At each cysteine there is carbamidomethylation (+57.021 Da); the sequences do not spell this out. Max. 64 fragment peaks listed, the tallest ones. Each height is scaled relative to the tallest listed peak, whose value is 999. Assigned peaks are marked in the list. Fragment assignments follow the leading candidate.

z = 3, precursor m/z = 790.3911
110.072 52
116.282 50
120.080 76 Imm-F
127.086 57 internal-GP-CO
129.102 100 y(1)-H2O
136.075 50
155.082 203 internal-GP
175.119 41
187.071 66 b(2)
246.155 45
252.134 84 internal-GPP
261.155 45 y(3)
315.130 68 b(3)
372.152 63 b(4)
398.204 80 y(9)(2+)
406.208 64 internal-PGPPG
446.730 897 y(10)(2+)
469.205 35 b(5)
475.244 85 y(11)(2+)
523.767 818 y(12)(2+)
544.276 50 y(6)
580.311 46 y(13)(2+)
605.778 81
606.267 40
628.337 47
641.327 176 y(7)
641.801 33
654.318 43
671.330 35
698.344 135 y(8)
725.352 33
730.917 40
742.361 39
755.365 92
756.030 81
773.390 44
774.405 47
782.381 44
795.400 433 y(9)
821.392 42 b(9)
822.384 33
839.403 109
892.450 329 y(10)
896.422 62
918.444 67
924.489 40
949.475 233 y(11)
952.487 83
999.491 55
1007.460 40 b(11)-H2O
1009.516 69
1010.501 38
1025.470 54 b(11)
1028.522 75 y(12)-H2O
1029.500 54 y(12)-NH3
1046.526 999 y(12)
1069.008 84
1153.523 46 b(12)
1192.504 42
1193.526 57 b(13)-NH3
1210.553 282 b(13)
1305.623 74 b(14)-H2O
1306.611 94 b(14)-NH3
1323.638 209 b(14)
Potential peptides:
#1 GEQGPPGPTGFQGLPGPPGPPGEGGK, probability 99%
Modified residues: none | Theoretical neutral mass: 2368.1448 Da | Explained intensity: 79% | Cleavages seen: 16 of 25 | Protein: Collagen alpha-2(V) chain (Col5a2, Q3U962) | Location: 664-689 | Measured neutral mass: 2368.151 Da

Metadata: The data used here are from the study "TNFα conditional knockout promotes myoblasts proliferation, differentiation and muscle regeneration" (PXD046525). The biological source of the sample is Mus musculus. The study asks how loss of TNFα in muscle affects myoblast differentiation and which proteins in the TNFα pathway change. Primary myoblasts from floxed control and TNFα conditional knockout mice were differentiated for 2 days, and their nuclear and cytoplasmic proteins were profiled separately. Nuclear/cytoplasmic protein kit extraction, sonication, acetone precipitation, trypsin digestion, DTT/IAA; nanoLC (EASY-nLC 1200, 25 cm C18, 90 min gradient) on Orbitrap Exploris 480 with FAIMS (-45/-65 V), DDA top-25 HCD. Conditions of this sample: material: primary myoblasts; genotype: floxed control (Tnf flox); time: 2 days differentiation; extract: cytoplasmic protein fraction. Proteins were digested with trypsin. Spectra were acquired by HCD fragmentation; the instrument was Orbitrap Exploris 480.